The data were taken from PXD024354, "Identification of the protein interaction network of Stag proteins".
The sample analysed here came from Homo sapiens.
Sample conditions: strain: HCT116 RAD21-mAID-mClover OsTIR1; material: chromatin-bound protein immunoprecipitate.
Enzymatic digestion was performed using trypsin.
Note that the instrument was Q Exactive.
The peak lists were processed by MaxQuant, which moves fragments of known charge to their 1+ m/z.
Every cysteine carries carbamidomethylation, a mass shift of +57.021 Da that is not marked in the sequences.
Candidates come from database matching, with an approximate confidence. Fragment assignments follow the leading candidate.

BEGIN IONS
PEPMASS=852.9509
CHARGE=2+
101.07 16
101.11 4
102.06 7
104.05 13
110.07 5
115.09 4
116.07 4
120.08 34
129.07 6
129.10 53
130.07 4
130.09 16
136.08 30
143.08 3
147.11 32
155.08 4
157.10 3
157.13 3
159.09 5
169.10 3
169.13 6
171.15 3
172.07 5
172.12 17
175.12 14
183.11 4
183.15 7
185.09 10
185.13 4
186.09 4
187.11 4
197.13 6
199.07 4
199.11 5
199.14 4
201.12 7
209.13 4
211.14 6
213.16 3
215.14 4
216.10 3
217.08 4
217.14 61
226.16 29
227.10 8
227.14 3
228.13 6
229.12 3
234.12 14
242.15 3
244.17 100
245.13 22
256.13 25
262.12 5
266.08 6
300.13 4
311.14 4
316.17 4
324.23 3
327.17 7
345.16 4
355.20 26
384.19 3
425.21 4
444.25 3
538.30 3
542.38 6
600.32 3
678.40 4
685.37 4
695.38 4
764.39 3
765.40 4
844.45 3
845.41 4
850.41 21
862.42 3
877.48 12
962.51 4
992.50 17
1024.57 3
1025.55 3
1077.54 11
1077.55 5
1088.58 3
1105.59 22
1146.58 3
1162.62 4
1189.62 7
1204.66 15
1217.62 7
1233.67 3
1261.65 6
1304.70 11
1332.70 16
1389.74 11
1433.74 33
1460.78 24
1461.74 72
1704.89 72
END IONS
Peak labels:
mz,ion
147.11,y1+ +K
244.17,y2+ +P
444.25,y4+ +AE
992.50,y9+
1105.59,y10+ +L
1204.66,y11+ +V
1389.74,y13+ +GQ
695.38,y13++
1460.78,y14+ +A
245.13,b2+ +MI
316.17,b3+ +A
600.32,b6+ +GQV
850.41,b8+ +LD(+21.98)
1077.54,b10+ +IN
1261.65,b12+ +LA
1332.70,b13+ +A
1461.74,b14+ +E
129.10,y1-H2O+
130.09,y1-NH3+
226.16,y2-H2O+
227.14,y2-NH3+
355.20,y3-H2O+
217.14,a2+
1233.67,a12+
1304.70,a13+
1433.74,a14+
844.45,parent-NH3++
1704.89,parent+
115.09,internal-AA-CO
129.07,internal-AG
143.08,internal-AA
157.13,internal-IA-CO
185.13,internal-IA
186.09,internal-GQ
199.11,internal-EP-CO
213.16,internal-VL
227.10,internal-EP
228.13,internal-QV
242.15,internal-IAG
101.07,imm Q
101.11,imm K
102.06,imm E
104.05,imm M
Rank 1: MIAGQVLDINLAAEPK with a sodium ion in place of a proton (+21.982 Da); the site is not settled (prob. 90%)
Protein: Heterogeneous nuclear ribonucleoproteins C1/C2 (HNRNPC, P07910)
Residues: 74-89
Taxon: Homo sapiens
Observed mass: 1703.887 Da